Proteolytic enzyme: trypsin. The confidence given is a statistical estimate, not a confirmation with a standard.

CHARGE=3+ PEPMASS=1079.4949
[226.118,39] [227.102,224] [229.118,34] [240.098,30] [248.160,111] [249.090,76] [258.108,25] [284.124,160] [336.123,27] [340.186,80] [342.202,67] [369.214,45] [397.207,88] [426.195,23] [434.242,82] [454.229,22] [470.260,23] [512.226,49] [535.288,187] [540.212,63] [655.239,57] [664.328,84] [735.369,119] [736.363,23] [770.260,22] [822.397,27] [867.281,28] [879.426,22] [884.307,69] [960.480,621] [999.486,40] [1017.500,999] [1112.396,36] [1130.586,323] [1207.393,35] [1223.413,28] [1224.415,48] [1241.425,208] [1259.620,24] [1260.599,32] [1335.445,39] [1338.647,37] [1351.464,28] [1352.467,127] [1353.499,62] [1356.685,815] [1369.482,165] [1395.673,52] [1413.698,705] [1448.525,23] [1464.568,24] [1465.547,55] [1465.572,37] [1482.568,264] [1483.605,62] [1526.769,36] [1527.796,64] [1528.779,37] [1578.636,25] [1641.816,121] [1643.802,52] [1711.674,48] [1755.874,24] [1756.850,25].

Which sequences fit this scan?
  TM(ox)SGFDDNGGNEQLIDLGPELGPQAETWTK (near certain, 99%)

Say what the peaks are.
[(226.118, "PQ internal"), (227.102, "PE internal"), (229.118, "ID internal"), (240.098, "EQ-H2O internal"), (248.160, "y2"), (249.090, "b2"), (258.108, "EQ internal"), (284.124, "GPE internal"), (336.123, "b3"), (340.186, "PEL internal"), (342.202, "LID internal"), (397.207, "LGPE internal"), (426.195, "PQAE internal"), (434.242, "y3"), (470.260, "QLID internal"), (535.288, "y4"), (540.212, "b5"), (655.239, "b6"), (664.328, "y5"), (735.369, "y6"), (770.260, "b7"), (867.281, "b8-NH3"), (884.307, "b8"), (960.480, "y8"), (999.486, "y9-H2O"), (1017.500, "y9"), (1112.396, "b11"), (1130.586, "y10"), (1223.413, "b12-H2O"), (1224.415, "b12-NH3"), (1241.425, "b12"), (1259.620, "y11"), (1352.467, "b13-NH3"), (1356.685, "y12"), (1369.482, "b13"), (1395.673, "y13-H2O"), (1413.698, "y13"), (1464.568, "b14-H2O"), (1465.547, "b14-NH3"), (1465.572, "b14-H2O iso1"), (1482.568, "b14"), (1526.769, "y14"), (1578.636, "b15-NH3"), (1641.816, "y15")]